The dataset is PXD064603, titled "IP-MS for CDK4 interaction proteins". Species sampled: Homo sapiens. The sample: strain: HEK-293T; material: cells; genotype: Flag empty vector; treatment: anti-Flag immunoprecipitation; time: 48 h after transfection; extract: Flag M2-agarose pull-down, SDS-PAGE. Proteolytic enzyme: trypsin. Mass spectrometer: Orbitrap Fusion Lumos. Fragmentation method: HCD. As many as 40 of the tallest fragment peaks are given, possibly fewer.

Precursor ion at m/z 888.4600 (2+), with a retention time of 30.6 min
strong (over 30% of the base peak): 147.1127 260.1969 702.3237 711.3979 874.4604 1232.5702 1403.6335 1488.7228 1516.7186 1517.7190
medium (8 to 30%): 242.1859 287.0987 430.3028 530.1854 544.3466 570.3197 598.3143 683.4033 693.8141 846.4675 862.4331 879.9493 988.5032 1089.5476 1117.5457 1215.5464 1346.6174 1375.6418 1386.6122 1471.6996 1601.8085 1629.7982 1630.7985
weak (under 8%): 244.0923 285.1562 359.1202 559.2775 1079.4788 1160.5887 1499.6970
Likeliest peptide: RGPC[Propionamide]IIYNEDNGIIK
Estimated confidence: 0.70
Could also be: something else (0.30)
Neutral mass: 1774.905 Da
Peak annotations: [(147.1127, "y(1)"), (242.1859, "y(2)-H2O"), (244.0923, "int NE"), (260.1969, "y(2)"), (285.1562, "int NGI"), (287.0987, "int DNG"), (359.1202, "int NED"), (430.3028, "y(4)"), (544.3466, "y(5)"), (559.2775, "b(9)++"), (570.3197, "a(5)"), (598.3143, "b(5)"), (683.4033, "a(6)"), (693.8141, "b(12)-NH3++"), (702.3237, "b(12)++"), (711.3979, "b(6)"), (846.4675, "a(7)"), (874.4604, "b(7)"), (879.9493, "prec-NH3++"), (988.5032, "b(8)"), (1089.5476, "a(9)"), (1117.5457, "b(9)"), (1160.5887, "y(10)-H2O"), (1215.5464, "b(10)-NH3"), (1232.5702, "b(10)"), (1346.6174, "b(11)"), (1375.6418, "a(12)"), (1386.6122, "b(12)-NH3"), (1403.6335, "b(12)"), (1488.7228, "a(13)"), (1499.6970, "b(13)-NH3"), (1516.7186, "b(13)"), (1517.7190, "b(13) iso1"), (1601.8085, "y(14)-H2O"), (1629.7982, "b(14)"), (1630.7985, "b(14) iso1")]